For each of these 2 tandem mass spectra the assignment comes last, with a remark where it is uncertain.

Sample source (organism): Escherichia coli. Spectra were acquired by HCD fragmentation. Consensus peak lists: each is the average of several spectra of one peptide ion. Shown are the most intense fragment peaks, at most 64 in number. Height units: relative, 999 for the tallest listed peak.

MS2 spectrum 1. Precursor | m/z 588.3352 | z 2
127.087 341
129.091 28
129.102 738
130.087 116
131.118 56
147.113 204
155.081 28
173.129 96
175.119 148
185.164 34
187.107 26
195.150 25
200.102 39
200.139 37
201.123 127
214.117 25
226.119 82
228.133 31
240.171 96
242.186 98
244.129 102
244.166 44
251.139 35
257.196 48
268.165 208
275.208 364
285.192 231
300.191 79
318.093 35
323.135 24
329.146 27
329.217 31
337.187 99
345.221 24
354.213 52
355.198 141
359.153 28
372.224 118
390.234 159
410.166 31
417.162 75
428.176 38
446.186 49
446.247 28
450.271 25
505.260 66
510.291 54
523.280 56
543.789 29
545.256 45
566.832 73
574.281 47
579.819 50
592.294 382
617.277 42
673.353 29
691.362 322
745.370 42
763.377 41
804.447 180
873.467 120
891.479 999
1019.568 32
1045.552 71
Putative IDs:
1. LK(carb)SLVSDDKK, favoured, 65%
2. (carb)-LKSLVSDDKK, outside chance, 35%
The fragments leave the site open.
Protein's organism: Escherichia coli
Fragment assignments (best match):
891.479  y8
129.102  y1-H2O
592.294  y5
275.208  y2
691.362  y6
285.192  b2
268.165  b2-NH3
147.113  y1
804.447  y7
390.234  y3
355.198  b3-NH3
201.123  int. SL
873.467  y8-H2O
372.224  b3
130.087  y1-NH3
244.129  int. DK
173.129  int. SL-CO
300.191  int. SLV
417.162  int. VSDD
1045.552  y9-NH3
505.260  y4
523.280  y9-NH3++
354.213  b3-H2O
579.819  prec-NH3++
446.186  int. SDDK
257.196  a2
574.281  y5-H2O
318.093  int. SDD
673.353  y6-H2O
359.153  int. DDK
446.247  y8++
187.107  int. VS

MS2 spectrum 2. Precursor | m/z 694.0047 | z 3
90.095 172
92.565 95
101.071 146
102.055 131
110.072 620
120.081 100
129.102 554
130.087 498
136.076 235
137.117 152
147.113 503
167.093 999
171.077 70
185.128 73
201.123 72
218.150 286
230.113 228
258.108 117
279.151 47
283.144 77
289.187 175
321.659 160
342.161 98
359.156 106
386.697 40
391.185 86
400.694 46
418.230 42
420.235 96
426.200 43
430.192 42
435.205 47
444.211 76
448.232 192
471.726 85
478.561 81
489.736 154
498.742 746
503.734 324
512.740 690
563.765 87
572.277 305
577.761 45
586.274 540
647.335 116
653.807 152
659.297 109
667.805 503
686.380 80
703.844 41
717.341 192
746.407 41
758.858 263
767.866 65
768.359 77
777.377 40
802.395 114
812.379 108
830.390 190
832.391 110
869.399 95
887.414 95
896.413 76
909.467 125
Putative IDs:
1. RYGAH(cam)GTSHFYVTQEAAK, favoured, 80%
2. RYGAHGTSH(cam)FYVTQEAAK, outside chance, 20%
The fragments leave the site open.
Protein's organism: Escherichia coli
Fragment assignments (best match):
512.740  b9++
110.072  imm H
129.102  y1-H2O
586.274  b10++
147.113  y1
667.805  b11++
130.087  y1-NH3
503.734  b9-H2O++
218.150  y2
758.858  b13-H2O++
136.076  imm Y
230.113  int. TQ
717.341  b12++
448.232  b4
289.187  y3
321.659  b5++
101.071  imm Q
102.055  imm E
909.467  y8
258.108  int. QE
647.335  y6
659.297  b11-NH3++
359.156  int. TQE
120.081  imm F
420.235  a4
887.414  b8
869.399  b8-H2O
768.359  b13++ iso1
896.413  b15++
444.211  b8++
201.123  y2-NH3
767.866  b13++
435.205  b8-H2O++
400.694  b7++
577.761  b10-NH3++
430.192  int. TQEA
418.230  y4
746.407  y7